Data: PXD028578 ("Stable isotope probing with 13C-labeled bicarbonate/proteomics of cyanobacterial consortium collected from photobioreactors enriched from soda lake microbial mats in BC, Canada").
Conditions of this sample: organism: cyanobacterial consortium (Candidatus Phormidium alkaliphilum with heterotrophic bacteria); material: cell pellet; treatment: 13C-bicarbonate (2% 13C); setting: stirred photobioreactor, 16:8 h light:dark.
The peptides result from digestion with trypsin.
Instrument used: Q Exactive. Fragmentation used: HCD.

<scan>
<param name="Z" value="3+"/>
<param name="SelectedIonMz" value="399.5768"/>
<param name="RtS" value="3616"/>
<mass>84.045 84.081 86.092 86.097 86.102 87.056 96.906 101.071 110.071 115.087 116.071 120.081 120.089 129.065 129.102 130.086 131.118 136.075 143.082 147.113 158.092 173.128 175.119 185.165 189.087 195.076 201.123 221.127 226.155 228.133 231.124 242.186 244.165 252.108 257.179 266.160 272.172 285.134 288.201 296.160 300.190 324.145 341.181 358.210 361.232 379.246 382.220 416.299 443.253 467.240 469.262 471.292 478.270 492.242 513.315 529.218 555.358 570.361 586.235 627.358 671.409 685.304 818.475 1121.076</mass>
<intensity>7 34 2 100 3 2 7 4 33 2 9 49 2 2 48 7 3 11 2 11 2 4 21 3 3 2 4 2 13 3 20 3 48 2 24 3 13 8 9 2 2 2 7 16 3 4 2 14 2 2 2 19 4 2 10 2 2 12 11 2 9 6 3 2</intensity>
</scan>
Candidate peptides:
1. LKHFTVINPK	near certain
Modified residues: none
Molecular formula: C57H93N15O13
Precursor mass error: +0.7 ppm
Backbone bonds with an ion: 8 of 9
Observed mass: 1195.709 Da
Peak annotations: y1 +K = 147.113 | y2 +P = 244.165 | y3 +N = 358.210 | y4 +I = 471.292 | y5 +V = 570.361 | y6 +T = 671.409 | y7 +F = 818.475 | y8++ +H = 478.270 | b2 +LK = 242.186 | b3 +H = 379.246 | b5 +FT = 627.358 | y1-H2O = 129.102 | y1-NH3 = 130.086 | y2-H2O = 226.155 | y3-NH3 = 341.181 | y8-H2O++ = 469.262 | b3-H2O = 361.232 | int TV-CO = 173.128 | int TV = 201.123 | int IN = 228.133 | int KH = 266.160 | int HF = 285.134 | imm K-NH3 = 84.081 | imm L/I = 86.097 | imm N = 87.056 | imm H = 110.071 | imm F = 120.081